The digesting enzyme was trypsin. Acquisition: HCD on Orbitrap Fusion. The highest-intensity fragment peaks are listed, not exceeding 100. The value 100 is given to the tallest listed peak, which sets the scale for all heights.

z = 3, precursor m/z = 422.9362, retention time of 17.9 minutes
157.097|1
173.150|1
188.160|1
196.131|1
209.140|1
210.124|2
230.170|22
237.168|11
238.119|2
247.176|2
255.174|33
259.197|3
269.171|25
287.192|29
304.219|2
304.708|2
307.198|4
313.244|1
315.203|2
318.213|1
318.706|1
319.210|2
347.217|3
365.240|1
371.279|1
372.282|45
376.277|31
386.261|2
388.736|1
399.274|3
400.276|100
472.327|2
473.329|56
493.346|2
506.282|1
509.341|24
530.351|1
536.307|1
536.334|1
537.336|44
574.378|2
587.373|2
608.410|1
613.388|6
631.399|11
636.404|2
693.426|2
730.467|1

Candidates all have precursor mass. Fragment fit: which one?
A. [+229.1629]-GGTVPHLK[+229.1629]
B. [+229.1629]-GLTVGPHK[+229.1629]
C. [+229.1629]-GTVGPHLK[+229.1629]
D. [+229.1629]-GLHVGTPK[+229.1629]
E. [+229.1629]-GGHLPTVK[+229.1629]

Candidate D. Matched b and y fragment ions: 2 for A, 3 for B, 2 for C, 14 for D and 2 for E.

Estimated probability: 0.99
Fragment matches: b2 = 400.276 | y2 = 473.329 | a2 = 372.282 | b3 = 537.336 | y1 = 376.277 | b1 = 287.192 | b3++ = 269.171 | a3 = 509.341 | tag ion = 230.170 | y4 = 631.399 | y2++ = 237.168 | y4-H2O = 613.388 | y4-H2O++ = 307.198 | a1 = 259.197 | b5++ = 347.217 | y3 = 574.378 | b5 = 693.426 | b4 = 636.404 | b6-H2O++ = 388.736 | y5 = 730.467 | b4++ = 318.706 | a4 = 608.410 | internal VG = 157.097